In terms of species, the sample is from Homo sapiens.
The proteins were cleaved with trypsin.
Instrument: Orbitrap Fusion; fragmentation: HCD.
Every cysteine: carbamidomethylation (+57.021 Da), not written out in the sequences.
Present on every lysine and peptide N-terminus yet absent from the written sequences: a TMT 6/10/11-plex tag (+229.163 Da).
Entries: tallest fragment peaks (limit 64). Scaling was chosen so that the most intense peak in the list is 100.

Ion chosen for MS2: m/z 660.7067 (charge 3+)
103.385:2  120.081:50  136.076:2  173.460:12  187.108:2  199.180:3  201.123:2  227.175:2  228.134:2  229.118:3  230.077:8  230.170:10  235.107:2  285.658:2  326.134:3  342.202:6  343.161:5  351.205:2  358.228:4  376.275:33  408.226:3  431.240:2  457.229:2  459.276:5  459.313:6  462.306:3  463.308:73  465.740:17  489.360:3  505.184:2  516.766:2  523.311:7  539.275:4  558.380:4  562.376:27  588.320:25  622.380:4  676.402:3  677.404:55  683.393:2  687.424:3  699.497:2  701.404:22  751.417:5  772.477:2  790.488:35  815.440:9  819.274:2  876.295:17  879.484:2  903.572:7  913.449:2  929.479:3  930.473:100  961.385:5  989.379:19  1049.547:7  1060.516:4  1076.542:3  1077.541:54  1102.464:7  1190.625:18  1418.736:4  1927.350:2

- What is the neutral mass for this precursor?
  Neutral mass = 3 × (m/z − 1.00728) = 1979.098 Da.

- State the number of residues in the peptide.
  13 residues.

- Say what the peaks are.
  y1 376.275, y2 463.308, y3 562.376, y4 677.404, y5 790.488, y6 903.572, b1 358.228, b2 459.276, b3 588.320, b4 701.404, b5 815.440, b6 930.473, b7 1077.541, b8 1190.625, b10 1418.736, y5-H2O 772.477, b4-H2O 683.393, b6-NH3 913.449, b7-NH3 1060.516, a7 1049.547, internal VS 187.108, internal LL-CO 199.180, internal LD-CO 201.123, internal LL 227.175, internal LN 228.134, internal LD 229.118, internal ND 230.077, internal LLD 342.202, internal LND 343.161, immonium F 120.081, whole tag 230.170

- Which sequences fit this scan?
  * QTELNDFLLDVSK [almost certain, 99%]

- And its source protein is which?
  cAMP and cAMP-inhibited cGMP 3',5'-cyclic phosphodiesterase 10A (PDE10A, Q9Y233), residues 522 to 534.

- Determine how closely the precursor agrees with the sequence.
  We calculate m/z 660.7066, so the error is +0.1 ppm.

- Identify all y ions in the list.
  y1, y2, y3, y4, y5 and y6.

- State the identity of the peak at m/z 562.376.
  m/z 562.376, ion y3, the last 3 residues (VSK), charge 1+.